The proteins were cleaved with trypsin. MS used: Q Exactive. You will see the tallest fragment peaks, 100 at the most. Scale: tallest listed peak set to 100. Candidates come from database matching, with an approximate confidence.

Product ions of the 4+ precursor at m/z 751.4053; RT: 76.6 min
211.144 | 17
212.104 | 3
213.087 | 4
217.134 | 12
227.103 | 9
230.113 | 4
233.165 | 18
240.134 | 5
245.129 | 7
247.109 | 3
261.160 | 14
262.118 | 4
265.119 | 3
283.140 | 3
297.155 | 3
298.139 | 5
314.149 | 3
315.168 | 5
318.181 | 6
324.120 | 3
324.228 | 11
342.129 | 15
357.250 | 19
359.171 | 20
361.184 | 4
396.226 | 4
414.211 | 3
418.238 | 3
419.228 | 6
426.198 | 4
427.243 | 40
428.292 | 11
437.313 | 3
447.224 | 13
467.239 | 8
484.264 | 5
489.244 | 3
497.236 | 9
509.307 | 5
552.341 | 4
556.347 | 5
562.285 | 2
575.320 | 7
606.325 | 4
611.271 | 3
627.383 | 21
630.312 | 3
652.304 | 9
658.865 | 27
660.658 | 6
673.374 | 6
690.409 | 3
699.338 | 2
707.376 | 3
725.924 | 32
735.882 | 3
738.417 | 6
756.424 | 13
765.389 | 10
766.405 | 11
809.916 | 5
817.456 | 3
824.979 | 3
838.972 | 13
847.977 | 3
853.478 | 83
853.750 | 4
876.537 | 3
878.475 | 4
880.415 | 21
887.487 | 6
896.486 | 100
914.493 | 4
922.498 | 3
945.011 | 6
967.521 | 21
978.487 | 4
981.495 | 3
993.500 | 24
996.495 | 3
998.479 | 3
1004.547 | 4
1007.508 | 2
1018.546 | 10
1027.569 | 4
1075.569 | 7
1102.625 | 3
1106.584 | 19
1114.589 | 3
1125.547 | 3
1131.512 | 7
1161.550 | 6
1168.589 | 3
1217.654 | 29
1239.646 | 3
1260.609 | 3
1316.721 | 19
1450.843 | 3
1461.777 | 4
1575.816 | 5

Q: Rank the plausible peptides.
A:
1. FLGEKPIEIRPVAPEDPFNPEAQAPIK | high, 99%

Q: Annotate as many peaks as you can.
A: 211.144 -> PI internal; 212.104 -> NP internal; 213.087 -> DP internal; 217.134 -> PF-CO internal; 227.103 -> PE internal; 233.165 -> a2; 245.129 -> PF internal; 261.160 -> b2; 262.118 -> FN internal; 297.155 -> QAP internal; 298.139 -> APE internal; 315.168 -> GEK internal; 318.181 -> b3; 324.120 -> PED-H2O internal; 342.129 -> PED internal; 357.250 -> y3; 359.171 -> PFN internal; 418.238 -> y8-H2O++; 419.228 -> a4; 426.198 -> PEAQ internal; 427.243 -> y8++; 447.224 -> b4; 484.264 -> y9++; 497.236 -> PEAQA internal; 556.347 -> y5; 575.320 -> b5; 606.325 -> y11++; 627.383 -> y6; 690.409 -> b12++; 725.924 -> b13++; 738.417 -> y7-H2O; 756.424 -> y7; 838.972 -> b15++; 853.478 -> y8; 887.487 -> b16-H2O++; 896.486 -> b16++; 914.493 -> b8; 945.011 -> b17++; 967.521 -> y9; 1018.546 -> b18++; 1075.569 -> b19++; 1114.589 -> y10; 1450.843 -> b13

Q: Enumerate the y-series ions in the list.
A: y3, y5, y6, y7, y8, y9, y10 and y11.